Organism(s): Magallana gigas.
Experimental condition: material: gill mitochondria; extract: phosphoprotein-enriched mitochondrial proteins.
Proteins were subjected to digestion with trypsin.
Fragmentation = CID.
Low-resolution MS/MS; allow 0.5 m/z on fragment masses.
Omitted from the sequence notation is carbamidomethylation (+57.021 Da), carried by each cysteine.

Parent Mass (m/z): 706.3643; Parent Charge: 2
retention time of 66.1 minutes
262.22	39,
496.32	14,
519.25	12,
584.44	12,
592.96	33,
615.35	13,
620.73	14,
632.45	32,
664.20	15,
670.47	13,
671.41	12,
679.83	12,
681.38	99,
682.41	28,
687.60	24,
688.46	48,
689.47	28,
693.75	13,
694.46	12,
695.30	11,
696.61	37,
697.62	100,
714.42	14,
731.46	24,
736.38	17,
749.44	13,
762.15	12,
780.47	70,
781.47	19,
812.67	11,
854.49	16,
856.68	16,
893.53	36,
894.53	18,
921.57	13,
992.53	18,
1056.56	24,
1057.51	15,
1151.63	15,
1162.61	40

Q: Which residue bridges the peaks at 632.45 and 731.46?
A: The step is 99.01; valine (V) has residue mass 99.07 and matches it.

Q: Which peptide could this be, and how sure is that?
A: LNQYIVGQDYAK
Match confidence: 99%

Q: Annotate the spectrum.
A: 496.32 y4; 681.38 y6; 780.47 y7; 893.53 y8; 1056.56 y9; 592.96 y10²⁺; 519.25 b4; 632.45 b5; 731.46 b6; 615.35 b5-NH3; 714.42 b6-NH3; 697.62 precursor-H2O²⁺; 682.41 y6 M+1; 781.47 y7 M+1; 894.53 y8 M+1; 1057.51 y9 M+1

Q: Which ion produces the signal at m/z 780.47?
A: The signal at m/z 780.47 corresponds to y7, namely the last 7 residues (VGQDYAK), charge 1+.

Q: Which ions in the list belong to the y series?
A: y4, y6, y7, y8, y9 and y10.